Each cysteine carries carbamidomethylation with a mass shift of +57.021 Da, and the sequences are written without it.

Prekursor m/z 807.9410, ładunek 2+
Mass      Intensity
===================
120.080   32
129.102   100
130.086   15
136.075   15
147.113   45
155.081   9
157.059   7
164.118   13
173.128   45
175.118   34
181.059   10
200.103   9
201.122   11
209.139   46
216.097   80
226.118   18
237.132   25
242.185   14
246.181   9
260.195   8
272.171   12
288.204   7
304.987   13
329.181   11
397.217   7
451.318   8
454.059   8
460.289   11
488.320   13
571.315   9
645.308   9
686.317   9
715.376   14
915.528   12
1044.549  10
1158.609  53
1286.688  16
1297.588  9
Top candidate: SQIKNEINIDTLAR, probability 99%
Elemental formula: C68H119N21O24
Calculated mass: 1613.8737 Da
Mass error: -3.9 ppm
Matched intensity: 30%
Taxon: Mus musculus
Order taken from the database: S1-Q2, I7-D10, T11-A13
Fragment ions: 175.118 y1; 216.097 b2; 329.181 b3; 460.289 y4; 571.315 b5; 915.528 y8; 1044.549 y9; 1158.609 y10; 1286.688 y11

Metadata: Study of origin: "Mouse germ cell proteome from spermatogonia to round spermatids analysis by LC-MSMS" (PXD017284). Organism of origin: Mus musculus. Sample conditions: material: male germ cells; fraction: fraction 2. Digestion protease: trypsin. Mass spectrometer Q Exactive HF, fragmentation HCD.